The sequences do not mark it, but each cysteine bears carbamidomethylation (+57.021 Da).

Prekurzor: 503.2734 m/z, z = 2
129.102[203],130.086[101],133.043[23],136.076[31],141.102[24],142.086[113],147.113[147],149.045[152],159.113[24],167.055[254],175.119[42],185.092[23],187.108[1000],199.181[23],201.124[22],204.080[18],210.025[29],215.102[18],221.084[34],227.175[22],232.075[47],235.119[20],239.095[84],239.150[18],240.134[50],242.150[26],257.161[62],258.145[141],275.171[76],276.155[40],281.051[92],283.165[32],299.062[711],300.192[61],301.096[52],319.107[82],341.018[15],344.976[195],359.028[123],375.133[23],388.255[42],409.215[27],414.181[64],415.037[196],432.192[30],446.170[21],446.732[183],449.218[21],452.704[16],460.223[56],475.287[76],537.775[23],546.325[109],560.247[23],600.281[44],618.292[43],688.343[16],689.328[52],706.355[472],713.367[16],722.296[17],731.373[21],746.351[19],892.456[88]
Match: LVSCTLGQK (65%) or LVSCTGLQK (25%) or LSVCTLGQK (5%)
The peaks leave doubt about the order of one residue pair.
Interpreted peaks (first sequence): 147.113 = y1, 275.171 = y2, 546.325 = y5, 706.355 = y6, 892.456 = y8, 446.732 = y8^2, 300.192 = b3, 460.223 = b4, 731.373 = b7, 129.102 = y1-H2O, 130.086 = y1-NH3, 257.161 = y2-H2O, 258.145 = y2-NH3, 688.343 = y6-H2O, 689.328 = y6-NH3, 713.367 = b7-H2O, 432.192 = int(CTLG), 133.043 = C(cam) immonium

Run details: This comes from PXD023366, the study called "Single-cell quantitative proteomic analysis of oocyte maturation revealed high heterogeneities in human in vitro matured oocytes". Source organism: Homo sapiens. The sample: material: oocyte (single cell); time: germinal vesicle stage; treatment: none (immature). Protein cleavage by trypsin. Acquisition: HCD on Q Exactive HF.